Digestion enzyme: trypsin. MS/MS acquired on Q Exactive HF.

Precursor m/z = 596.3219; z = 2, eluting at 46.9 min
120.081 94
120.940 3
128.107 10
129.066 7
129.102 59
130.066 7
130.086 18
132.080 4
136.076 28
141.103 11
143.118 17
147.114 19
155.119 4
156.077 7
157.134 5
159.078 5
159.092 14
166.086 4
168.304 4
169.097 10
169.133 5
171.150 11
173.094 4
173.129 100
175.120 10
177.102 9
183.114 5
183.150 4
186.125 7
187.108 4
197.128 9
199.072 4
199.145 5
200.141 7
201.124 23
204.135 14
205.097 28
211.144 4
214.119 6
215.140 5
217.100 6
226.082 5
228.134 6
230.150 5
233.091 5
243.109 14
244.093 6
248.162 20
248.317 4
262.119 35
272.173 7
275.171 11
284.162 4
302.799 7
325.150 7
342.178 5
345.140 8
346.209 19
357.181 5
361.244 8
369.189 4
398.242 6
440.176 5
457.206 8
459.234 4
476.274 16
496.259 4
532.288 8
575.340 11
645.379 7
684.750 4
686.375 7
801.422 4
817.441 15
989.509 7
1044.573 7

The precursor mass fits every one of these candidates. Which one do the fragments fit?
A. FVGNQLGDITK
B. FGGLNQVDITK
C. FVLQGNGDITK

Choose B, FGGLNQVDITK.

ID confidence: high
Peaks accounted for:
mz,ion
120.081,F immonium
129.102,y1-H2O
130.086,y1-NH3
147.114,y1
177.102,a2
205.097,b2
228.134,GGL internal
230.150,y2-H2O
248.162,y2
262.119,b3
342.178,NQV internal
361.244,y3
457.206,NQVD internal
476.274,y4
575.340,y5
686.375,y6-NH3
817.441,y7
1044.573,y10